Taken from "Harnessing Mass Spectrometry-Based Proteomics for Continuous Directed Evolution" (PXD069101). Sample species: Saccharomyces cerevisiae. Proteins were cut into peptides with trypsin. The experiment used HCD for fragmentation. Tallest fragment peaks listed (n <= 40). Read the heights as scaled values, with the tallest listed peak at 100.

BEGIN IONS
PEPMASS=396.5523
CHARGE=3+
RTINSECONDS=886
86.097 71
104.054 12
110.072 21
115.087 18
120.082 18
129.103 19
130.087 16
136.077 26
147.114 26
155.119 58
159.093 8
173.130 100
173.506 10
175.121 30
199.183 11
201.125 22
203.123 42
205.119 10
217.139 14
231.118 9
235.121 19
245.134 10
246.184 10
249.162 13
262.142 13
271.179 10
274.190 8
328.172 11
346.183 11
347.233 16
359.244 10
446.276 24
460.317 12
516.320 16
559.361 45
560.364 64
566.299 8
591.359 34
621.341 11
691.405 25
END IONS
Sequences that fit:
1. AAPHHWLLDK (long shot)
Fragment ions:
147.114	y1 +K
262.142	y2 +D
129.103	y1-H2O
130.087	y1-NH3
115.087	a2
86.097	Imm-L/I
110.072	Imm-H
159.093	Imm-W